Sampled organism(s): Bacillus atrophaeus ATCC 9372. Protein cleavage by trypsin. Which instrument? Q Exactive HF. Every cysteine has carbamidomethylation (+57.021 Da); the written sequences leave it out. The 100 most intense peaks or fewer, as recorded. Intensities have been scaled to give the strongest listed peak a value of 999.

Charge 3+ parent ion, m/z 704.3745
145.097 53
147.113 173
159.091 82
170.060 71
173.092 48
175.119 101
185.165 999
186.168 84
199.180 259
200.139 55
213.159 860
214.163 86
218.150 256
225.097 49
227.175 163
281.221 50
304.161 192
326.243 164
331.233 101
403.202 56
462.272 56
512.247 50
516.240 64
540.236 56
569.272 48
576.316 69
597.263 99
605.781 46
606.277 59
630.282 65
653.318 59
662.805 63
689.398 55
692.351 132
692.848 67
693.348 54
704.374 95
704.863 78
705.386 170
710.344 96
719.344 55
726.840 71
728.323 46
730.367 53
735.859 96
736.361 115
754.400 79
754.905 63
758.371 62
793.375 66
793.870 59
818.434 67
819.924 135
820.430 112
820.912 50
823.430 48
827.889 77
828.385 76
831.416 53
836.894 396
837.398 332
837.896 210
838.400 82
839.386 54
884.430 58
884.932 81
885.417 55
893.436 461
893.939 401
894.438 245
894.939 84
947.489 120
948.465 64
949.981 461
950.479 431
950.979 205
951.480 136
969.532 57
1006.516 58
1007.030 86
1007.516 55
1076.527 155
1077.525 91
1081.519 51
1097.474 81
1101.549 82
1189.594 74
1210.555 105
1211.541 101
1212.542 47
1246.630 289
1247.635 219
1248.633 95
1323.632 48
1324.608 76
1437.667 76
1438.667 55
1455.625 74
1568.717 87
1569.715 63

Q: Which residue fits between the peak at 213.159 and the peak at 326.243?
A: Spacing 113.084 -> leucine or isoleucine (L/I), residue mass 113.084.

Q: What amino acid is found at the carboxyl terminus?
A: That is lysine (K).

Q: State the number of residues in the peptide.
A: Residues: 19.

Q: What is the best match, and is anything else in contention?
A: {"VLIISDSHGLEEELNMIAK": "99%"}

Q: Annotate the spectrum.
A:
147.113,y1
185.165,a2
186.168,a2 iso1
199.180,internal-LI-CO
200.139,y2-H2O
213.159,b2
214.163,b2 iso1
218.150,y2
225.097,internal-SH
227.175,internal-LI
326.243,b3
331.233,y3
462.272,y4
576.316,y5
689.398,y6
692.351,y12++
692.848,y12++ iso1
693.348,y12++ iso2
704.374,parent+++
735.859,y13++
736.361,y13++ iso1
793.375,y14++
793.870,y14++ iso1
818.434,y7
827.889,y15-H2O++
828.385,y15-H2O++ iso1
836.894,y15++
837.398,y15++ iso1
837.896,y15++ iso2
838.400,y15++ iso3
884.430,y16-H2O++
884.932,y16-NH3++
893.436,y16++
893.939,y16++ iso1
894.438,y16++ iso2
894.939,y16++ iso3
947.489,y8
949.981,y17++
950.479,y17++ iso1
950.979,y17++ iso2
951.480,y17++ iso3
1006.516,y18++
1076.527,y9
1077.525,y9 iso1
1189.594,y10
1246.630,y11
1247.635,y11 iso1
1248.633,y11 iso2
1568.717,y14-NH3
1569.715,y14-NH3 iso1